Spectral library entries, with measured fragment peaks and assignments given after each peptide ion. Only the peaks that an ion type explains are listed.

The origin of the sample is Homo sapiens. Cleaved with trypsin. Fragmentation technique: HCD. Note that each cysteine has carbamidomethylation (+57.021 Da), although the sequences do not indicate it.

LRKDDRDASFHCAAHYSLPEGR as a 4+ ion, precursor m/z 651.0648
peak_mz=120.081 abundance=8 id=imm. F; peak_mz=136.075 abundance=19 id=imm. Y;
peak_mz=175.119 abundance=19 id=y(1); peak_mz=232.140 abundance=35 id=y(2);
peak_mz=253.166 abundance=9 id=b(2)-NH3; peak_mz=301.129 abundance=9 id=HY internal;
peak_mz=441.208 abundance=16 id=y(4)-NH3; peak_mz=450.238 abundance=9 id=b(7)²⁺;
peak_mz=458.235 abundance=61 id=y(4); peak_mz=479.740 abundance=30 id=y(8)²⁺;
peak_mz=501.236 abundance=17 id=b(12)³⁺; peak_mz=513.313 abundance=52 id=b(4);
peak_mz=524.915 abundance=21 id=b(13)³⁺; peak_mz=548.594 abundance=12 id=b(14)³⁺;
peak_mz=571.319 abundance=19 id=y(5); peak_mz=594.280 abundance=23 id=b(15)³⁺;
peak_mz=602.806 abundance=9 id=b(10)²⁺; peak_mz=628.344 abundance=12 id=b(5);
peak_mz=646.560 abundance=9 id=parent-H2O⁴⁺; peak_mz=646.811 abundance=15 id=parent-NH3⁴⁺;
peak_mz=647.061 abundance=10 id=parent-NH3⁴⁺ 13C; peak_mz=648.634 abundance=13 id=b(16)³⁺;
peak_mz=658.351 abundance=80 id=y(6); peak_mz=671.335 abundance=22 id=b(11)²⁺;
peak_mz=671.837 abundance=22 id=b(11)²⁺ 13C; peak_mz=677.645 abundance=12 id=b(17)³⁺;
peak_mz=677.979 abundance=18 id=b(17)³⁺ 13C; peak_mz=696.980 abundance=25 id=y(18)³⁺;
peak_mz=751.354 abundance=8 id=b(12)²⁺; peak_mz=786.869 abundance=29 id=b(13)²⁺;
peak_mz=813.879 abundance=8 id=b(14)-NH3²⁺; peak_mz=821.414 abundance=100 id=y(7);
peak_mz=822.383 abundance=73 id=b(14)²⁺; peak_mz=890.917 abundance=14 id=b(15)²⁺;
peak_mz=958.473 abundance=20 id=y(8); peak_mz=1029.509 abundance=12 id=y(9)
Estimated confidence: secure, 99%

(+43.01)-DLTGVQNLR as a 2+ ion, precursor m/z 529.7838
peak_mz=129.102 abundance=17 id=GV-CO internal; peak_mz=131.045 abundance=2 id=a(1);
peak_mz=157.097 abundance=10 id=GV internal; peak_mz=159.040 abundance=5 id=b(1);
peak_mz=159.076 abundance=2 id=TG internal; peak_mz=175.119 abundance=11 id=y(1);
peak_mz=187.144 abundance=3 id=LT-CO internal; peak_mz=215.139 abundance=7 id=LT internal;
peak_mz=244.129 abundance=5 id=a(2); peak_mz=258.145 abundance=3 id=TGV internal;
peak_mz=265.656 abundance=2 id=y(4)²⁺; peak_mz=272.124 abundance=20 id=b(2);
peak_mz=288.203 abundance=3 id=y(2); peak_mz=355.160 abundance=7 id=b(3)-H2O;
peak_mz=373.168 abundance=2 id=b(3); peak_mz=385.217 abundance=3 id=y(3)-NH3;
peak_mz=402.245 abundance=12 id=y(3); peak_mz=412.182 abundance=15 id=b(4)-H2O;
peak_mz=511.247 abundance=8 id=b(5)-H2O; peak_mz=513.275 abundance=3 id=y(4)-NH3;
peak_mz=629.374 abundance=17 id=y(5); peak_mz=686.392 abundance=100 id=y(6);
peak_mz=771.355 abundance=2 id=b(7); peak_mz=787.441 abundance=61 id=y(7)
Estimated confidence: secure, 99%